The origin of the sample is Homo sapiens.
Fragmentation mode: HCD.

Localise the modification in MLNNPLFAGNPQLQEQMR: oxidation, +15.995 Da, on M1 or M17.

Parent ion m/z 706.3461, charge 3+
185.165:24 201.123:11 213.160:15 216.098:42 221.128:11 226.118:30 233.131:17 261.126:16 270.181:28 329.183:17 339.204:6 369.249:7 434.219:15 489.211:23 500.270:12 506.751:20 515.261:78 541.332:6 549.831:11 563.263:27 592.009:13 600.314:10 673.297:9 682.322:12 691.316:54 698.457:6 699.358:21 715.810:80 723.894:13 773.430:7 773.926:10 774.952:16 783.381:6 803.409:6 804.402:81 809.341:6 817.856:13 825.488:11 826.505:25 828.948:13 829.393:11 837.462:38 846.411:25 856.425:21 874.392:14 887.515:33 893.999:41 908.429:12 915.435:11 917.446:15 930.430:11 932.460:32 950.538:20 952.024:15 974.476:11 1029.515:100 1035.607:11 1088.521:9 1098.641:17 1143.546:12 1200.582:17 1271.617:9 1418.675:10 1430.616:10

Take y8++ at 515.261, y6+ at 804.402 and y8+ at 1029.515: this evidence fits M1 and not M17. M1 is the modified position, so the peptide reads M[+15.9949]LNNPLFAGNPQLQEQMR.

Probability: 0.99
Explained peaks: 434.219 y3+, 563.263 y4+, 691.316 y5+, 804.402 y6+, 932.460 y7+, 1029.515 y8+, 515.261 y8++, 1143.546 y9+, 1200.582 y10+, 1271.617 y11+, 1418.675 y12+, 261.126 b2+, 489.211 b4+, 699.358 b6+, 846.411 b7+, 917.446 b8+, 974.476 b9+, 1088.521 b10+, 673.297 y5-H2O+, 915.435 y7-NH3+, 506.751 y8-NH3++, 682.322 b6-NH3+, 829.393 b7-NH3+, 233.131 a2+, 226.118 PQ internal, 339.204 PQL internal, 600.314 PLFAGN internal